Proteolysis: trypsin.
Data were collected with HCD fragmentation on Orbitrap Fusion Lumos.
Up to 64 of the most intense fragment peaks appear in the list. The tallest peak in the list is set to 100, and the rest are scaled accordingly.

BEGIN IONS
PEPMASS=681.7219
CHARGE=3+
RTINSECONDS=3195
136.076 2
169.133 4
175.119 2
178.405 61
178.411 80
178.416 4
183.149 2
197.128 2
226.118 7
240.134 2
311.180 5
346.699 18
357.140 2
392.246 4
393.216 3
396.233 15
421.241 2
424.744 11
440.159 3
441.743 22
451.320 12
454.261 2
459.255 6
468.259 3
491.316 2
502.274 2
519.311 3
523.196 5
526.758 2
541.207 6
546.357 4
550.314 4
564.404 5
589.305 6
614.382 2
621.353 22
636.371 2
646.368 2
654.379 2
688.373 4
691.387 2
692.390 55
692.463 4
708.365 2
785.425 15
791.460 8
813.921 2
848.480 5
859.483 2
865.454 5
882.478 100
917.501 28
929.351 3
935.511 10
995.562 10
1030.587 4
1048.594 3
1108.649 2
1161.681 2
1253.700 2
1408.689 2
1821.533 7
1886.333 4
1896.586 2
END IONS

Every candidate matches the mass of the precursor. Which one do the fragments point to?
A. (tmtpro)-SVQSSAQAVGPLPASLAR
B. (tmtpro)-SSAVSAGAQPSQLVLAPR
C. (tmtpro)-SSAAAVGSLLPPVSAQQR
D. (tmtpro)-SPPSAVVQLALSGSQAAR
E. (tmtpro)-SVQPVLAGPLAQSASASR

Best fit: C

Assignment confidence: 99%
Peaks accounted for:
882.478 y(8)
692.390 b(5)
917.501 b(8)-H2O
441.743 y(8)²⁺
621.353 b(4)
785.425 y(7)
935.511 b(8)
995.562 y(9)
791.460 b(6)
589.305 y(5)
848.480 b(7)
865.454 y(8)-NH3
550.314 b(3)
1030.587 b(9)-H2O
169.133 internal PV-CO
688.373 y(6)
392.246 b(1)
393.216 y(7)²⁺
1048.594 b(9)
175.119 y(1)
1161.681 b(10)
502.274 y(4)
1108.649 y(10)
197.128 internal PV